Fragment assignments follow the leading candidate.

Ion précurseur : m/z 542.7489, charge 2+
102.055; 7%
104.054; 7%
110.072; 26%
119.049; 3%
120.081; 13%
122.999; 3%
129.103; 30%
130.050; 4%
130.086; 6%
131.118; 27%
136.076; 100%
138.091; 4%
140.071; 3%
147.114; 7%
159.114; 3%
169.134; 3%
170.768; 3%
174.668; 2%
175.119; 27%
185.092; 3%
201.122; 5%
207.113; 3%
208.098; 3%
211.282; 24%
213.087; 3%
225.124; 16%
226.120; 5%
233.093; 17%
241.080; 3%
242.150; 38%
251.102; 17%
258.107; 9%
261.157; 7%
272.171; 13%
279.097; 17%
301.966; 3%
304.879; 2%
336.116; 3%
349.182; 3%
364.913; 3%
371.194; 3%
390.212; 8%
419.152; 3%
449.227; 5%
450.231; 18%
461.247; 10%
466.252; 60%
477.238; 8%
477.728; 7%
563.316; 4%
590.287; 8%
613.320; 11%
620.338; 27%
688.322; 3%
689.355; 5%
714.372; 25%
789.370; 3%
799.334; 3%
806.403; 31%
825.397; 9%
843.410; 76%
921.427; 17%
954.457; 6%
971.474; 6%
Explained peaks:
102.055 → immonium E
136.076 → immonium Y
175.119 → y1
251.102 → a2
279.097 → b2
336.116 → b3
349.182 → y3
450.231 → y4
563.316 → y5
620.338 → y6
789.370 → y8-NH3
806.403 → y8
921.427 → y9
Plausible peptides:
* YDGEGITSSR [almost certain]
Modified residues: none
Precursor mass error: -0.0 ppm
Intensity explained: 33%
From protein: Phosphopentomutase (drm, P46353)
Protein positions: 247-256

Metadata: The origin of the sample is Bacillus subtilis subsp. subtilis str. 168. Conditions of this sample: strain: 168. The peptides result from digestion with trypsin. Instrument = Q Exactive.